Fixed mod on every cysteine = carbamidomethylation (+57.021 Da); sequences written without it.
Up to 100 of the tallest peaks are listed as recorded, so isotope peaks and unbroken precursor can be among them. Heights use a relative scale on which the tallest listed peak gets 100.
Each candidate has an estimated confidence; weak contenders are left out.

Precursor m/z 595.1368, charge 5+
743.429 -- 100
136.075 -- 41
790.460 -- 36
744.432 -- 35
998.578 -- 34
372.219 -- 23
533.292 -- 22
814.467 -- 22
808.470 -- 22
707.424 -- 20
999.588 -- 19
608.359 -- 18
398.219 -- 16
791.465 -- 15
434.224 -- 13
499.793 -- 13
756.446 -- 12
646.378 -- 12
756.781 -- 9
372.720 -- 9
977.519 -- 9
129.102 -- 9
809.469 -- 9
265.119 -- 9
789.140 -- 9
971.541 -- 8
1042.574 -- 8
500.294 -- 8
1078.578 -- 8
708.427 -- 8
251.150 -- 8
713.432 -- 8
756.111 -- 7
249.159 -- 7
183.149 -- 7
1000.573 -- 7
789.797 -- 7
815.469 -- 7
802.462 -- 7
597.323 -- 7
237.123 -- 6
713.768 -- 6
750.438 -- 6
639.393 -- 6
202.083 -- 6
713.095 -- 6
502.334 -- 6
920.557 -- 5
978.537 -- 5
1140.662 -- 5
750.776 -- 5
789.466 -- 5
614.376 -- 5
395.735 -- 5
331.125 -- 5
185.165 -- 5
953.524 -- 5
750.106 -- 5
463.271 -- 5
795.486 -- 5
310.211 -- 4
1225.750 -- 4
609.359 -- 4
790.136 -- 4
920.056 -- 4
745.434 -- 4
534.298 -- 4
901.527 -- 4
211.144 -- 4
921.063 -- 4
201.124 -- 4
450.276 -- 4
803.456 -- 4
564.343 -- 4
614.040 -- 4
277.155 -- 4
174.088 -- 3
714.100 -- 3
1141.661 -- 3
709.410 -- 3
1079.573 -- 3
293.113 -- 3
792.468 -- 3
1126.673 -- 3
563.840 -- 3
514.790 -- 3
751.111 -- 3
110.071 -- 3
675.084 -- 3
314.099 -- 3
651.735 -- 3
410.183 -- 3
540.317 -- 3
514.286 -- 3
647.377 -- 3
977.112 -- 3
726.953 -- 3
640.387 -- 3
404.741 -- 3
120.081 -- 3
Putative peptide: NSEYLVENALHLHLIVKPVYHTLIR [99%]
Monoisotopic mass: 2970.6443 Da | Precursor mass error: +1.1 ppm | Measured neutral mass: 2970.648 Da | Residues the ladder does not order: N1-S2, Y4-L5, A9-L10, H11-I15, T22-R25
Fragment annotation: 502.334: y4, 639.393: y5, 802.462: y6, 901.527: y7, 998.578: y8, 499.793: y8++, 1126.673: y9, 563.840: y9++, 1225.750: y10, 920.056: y15++, 675.084: y17+++, 713.095: y18+++, 756.111: y19+++, 789.140: y20+++, 202.083: b2, 331.125: b3, 314.099: b3-NH3, 978.537: b17-H2O++, 174.088: a2, 110.071: immonium H, 136.075: immonium Y, 500.294: y8++ isotope, 564.343: y9++ isotope, 713.432: y18+++ isotope, 713.768: y18+++ 2nd isotope, 714.100: y18+++ 3rd isotope, 756.446: y19+++ isotope, 756.781: y19+++ 2nd isotope, 920.557: y15++ isotope, 921.063: y15++ 2nd isotope, 999.588: y8 isotope
Probable co-eluting peptide: IHFPLVTYAPIVSAEK/3 at m/z 595.67, with 251.150: b2, 398.219: b3, 434.224: y4, 533.292: y5, 608.359: b5, 646.378: y6, 707.424: b6, 743.429: y7, 808.470: b7, 814.467: y8, 971.541: b8, 1042.574: b9, 1078.578: y10

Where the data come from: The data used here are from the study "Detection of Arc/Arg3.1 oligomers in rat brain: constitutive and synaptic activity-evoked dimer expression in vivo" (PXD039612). In terms of species, the sample is from Rattus norvegicus. The digest was prepared with trypsin. Instrument: Orbitrap Exploris 480 (fragmentation by HCD).